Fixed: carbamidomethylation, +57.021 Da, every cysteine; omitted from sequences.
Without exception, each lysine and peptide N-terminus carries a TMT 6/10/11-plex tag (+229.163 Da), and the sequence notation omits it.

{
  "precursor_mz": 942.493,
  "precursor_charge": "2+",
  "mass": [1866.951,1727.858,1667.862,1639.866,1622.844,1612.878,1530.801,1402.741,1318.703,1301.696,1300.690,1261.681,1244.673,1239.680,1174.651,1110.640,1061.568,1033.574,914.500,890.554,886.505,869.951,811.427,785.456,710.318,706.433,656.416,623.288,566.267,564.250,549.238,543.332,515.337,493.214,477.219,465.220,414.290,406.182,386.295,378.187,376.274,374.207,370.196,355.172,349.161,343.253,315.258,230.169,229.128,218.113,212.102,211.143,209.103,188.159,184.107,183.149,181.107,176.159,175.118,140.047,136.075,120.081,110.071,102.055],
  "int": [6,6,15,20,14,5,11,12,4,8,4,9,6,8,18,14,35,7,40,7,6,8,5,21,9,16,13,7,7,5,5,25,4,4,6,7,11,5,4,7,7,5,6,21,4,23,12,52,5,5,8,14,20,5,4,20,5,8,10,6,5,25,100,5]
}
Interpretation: LAELEEFISGPNHAQ, 99%
PTMs: only the fixed ones | Monoisotopic mass: 1882.9628 Da | Explained intensity: 65% | Cleavages seen: 12 of 14 | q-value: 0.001 | Protein: Clathrin heavy chain (NEMVEDRAFT_v1g163153, A7RVC0) | Taxon: Nematostella vectensis | Measured neutral mass: 1882.971 Da
Marked peaks: 110.071 = Imm-H, 230.169 = cleaved tag, 914.500 = b6, 1061.568 = b7, 120.081 = Imm-F, 543.332 = b3, 343.253 = b1, 785.456 = b5, 355.172 = y3, 209.103 = int(HA), 1174.651 = b8, 656.416 = b4, 315.258 = a1, 414.290 = b2, 1261.681 = b9, 710.318 = y7, 212.102 = int(PN), 623.288 = y6, 566.267 = y5, 1033.574 = a7, 886.505 = a6, 102.055 = Imm-E, 406.182 = int(GPNH), 181.107 = int(HA-CO), 218.113 = y2, 549.238 = y5-NH3, 1318.703 = b10, 515.337 = a3, 386.295 = a2, 1300.690 = b10-H2O, 349.161 = int(PNH), 184.107 = int(PN-CO)

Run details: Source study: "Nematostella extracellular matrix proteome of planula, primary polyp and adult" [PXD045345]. Sample species: Nematostella vectensis. The sample: material: decellularized mesoglea (extracellular matrix). The protein sample was treated with trypsin for digestion. Spectra from Q Exactive.